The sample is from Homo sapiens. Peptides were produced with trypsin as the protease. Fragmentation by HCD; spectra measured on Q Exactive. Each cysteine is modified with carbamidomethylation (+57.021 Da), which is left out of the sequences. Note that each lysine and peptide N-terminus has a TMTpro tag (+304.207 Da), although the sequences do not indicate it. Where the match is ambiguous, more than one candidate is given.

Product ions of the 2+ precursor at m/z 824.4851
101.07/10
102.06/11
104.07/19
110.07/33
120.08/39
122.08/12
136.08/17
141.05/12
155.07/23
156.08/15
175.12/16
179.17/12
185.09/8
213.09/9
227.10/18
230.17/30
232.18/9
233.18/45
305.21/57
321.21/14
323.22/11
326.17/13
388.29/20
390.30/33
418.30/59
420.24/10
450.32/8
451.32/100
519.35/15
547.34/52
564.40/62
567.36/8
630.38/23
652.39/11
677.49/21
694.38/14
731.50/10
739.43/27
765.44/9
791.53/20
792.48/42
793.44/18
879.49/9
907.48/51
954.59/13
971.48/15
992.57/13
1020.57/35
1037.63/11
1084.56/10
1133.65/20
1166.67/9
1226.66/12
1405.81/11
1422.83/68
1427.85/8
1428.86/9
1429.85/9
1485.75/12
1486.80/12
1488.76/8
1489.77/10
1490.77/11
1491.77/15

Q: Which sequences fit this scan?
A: LEM(+15.99)YNILK
Assignment confidence: secure

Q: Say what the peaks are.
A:
102.06 imm E
136.08 imm Y
305.21 tag ion
390.30 a1
418.30 b1
451.32 y1
519.35 a2
547.34 b2
564.40 y2
630.38 b3-CH4SO
677.49 y3
694.38 b3
791.53 y4
792.48 prec-CH4SO++
793.44 b4-CH4SO
907.48 b5-CH4SO
954.59 y5
971.48 b5
1020.57 b6-CH4SO
1037.63 y6-CH4SO
1084.56 b6
1133.65 b7-CH4SO
1166.67 y7-CH4SO

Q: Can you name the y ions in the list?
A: y1, y2, y3, y4 and y5.

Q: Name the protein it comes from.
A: Threonine--tRNA ligase 1, cytoplasmic (TARS1, P26639), residues 58 to 65.